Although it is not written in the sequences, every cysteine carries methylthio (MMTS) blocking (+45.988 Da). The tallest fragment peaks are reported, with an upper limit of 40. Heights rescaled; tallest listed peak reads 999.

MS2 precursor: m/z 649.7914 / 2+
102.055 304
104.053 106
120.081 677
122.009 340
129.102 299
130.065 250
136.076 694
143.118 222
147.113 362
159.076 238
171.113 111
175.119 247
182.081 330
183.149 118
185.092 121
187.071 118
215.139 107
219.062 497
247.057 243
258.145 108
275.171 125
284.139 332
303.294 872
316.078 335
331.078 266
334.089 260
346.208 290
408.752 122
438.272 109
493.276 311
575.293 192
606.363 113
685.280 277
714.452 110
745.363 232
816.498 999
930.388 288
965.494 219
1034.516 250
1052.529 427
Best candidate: CPSCPLLFAQK [very strong]
Modified residues: only the fixed ones; Theoretical neutral mass: 1297.5691 Da; Explained intensity: 54%; From protein: Zinc finger protein 687 (Znf687, Q9D2D7); Location: 860-870; Measured neutral mass: 1297.568 Da; Order not fixed by the main ion series: P5-L6
Interpreted peaks: 120.081 -> immonium F | 122.009 -> a1 | 129.102 -> y1-H2O | 147.113 -> y1 | 185.092 -> int. PS | 219.062 -> a2 | 247.057 -> b2 | 258.145 -> y2-NH3 | 275.171 -> y2 | 316.078 -> b3-H2O | 334.089 -> b3 | 346.208 -> y3 | 408.752 -> y7^2 | 493.276 -> y4 | 575.293 -> y10^2 | 606.363 -> y5 | 816.498 -> y7 | 965.494 -> y8 | 1034.516 -> y9-H2O | 1052.529 -> y9

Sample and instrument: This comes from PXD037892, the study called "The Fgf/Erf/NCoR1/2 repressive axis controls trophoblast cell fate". Sample: Mus musculus. Anti-FLAG M2 co-immunoprecipitation from nuclear extracts of Tbl1x-3xFlag trophoblast stem cells; on-bead trypsin/LysC digestion; nano RSLC coupled to Orbitrap Fusion Lumos or Q Exactive HF. Conditions of this sample: strain: TSGFP trophoblast stem cell line; material: trophoblast stem cells; genotype: Tbl1x-3xFlag overexpression; treatment: PD0325901; dose: 3 µM; extract: anti-FLAG co-immunoprecipitation of nuclear extract, on-bead digest; method: Q Exactive HF. The peptides result from digestion with trypsin. Fragmentation used: HCD.